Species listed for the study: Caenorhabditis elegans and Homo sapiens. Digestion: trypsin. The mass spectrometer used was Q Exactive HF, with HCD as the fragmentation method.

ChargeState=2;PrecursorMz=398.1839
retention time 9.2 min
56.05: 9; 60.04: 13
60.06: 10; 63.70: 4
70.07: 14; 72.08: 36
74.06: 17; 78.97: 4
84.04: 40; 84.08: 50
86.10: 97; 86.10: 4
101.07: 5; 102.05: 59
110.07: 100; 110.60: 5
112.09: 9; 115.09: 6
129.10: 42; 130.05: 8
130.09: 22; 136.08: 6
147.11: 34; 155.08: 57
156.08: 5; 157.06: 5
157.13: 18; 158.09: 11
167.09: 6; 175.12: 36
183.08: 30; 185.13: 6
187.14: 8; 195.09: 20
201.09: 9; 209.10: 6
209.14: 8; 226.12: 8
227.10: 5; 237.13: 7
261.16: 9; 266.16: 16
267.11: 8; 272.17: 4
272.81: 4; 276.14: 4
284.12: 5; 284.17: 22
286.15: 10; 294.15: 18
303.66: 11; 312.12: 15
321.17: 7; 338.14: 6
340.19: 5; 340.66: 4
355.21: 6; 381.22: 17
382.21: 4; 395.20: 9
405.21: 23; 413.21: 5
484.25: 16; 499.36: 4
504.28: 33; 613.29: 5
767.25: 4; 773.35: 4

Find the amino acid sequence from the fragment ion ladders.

The precursor's neutral mass is 794.353 Da, given m/z 398.1839 and charge 2+.

y ladder, starting at 19.018 for water plus a proton, read from the C-terminus:
y1 147.11: +128.09 = K
y2 284.17: +137.06 = H
y3 413.21: +129.04 = E
y4 484.25: +71.04 = A
y5 613.29: +129.04 = E
Remainder from the last y ion to MH+: 182.07 = a gap (residues unknown)

Series: b; read from: N-terminus; start: a proton (1.007):
b(n) 183.08: +182.07 = a gap (residues unknown)
b(n) 312.12: +129.04 = E

Sequence with mass gaps: [182.07 Da]EAEHK.

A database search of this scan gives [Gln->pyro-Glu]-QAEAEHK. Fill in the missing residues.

182.07: [Gln->pyro-Glu]-QA, 182.069 by calculation
Its calculated mass is 794.356 Da, and the precursor gives 794.353.

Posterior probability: 0.99
What each peak is: 110.07 -> imm(H) | 102.05 -> imm(E) | 155.08 -> a2 | 84.08 -> imm(K-NH3) | 129.10 -> y1-H2O | 84.04 -> a1 | 147.11 -> y1 | 183.08 -> b2 | 130.09 -> y1-NH3 | 284.17 -> y2 | 266.16 -> y2-H2O | 484.25 -> y4 | 312.12 -> b3 | 395.20 -> y3-H2O | 101.07 -> imm(Q) | 413.21 -> y3 | 613.29 -> y5 | 284.12 -> a3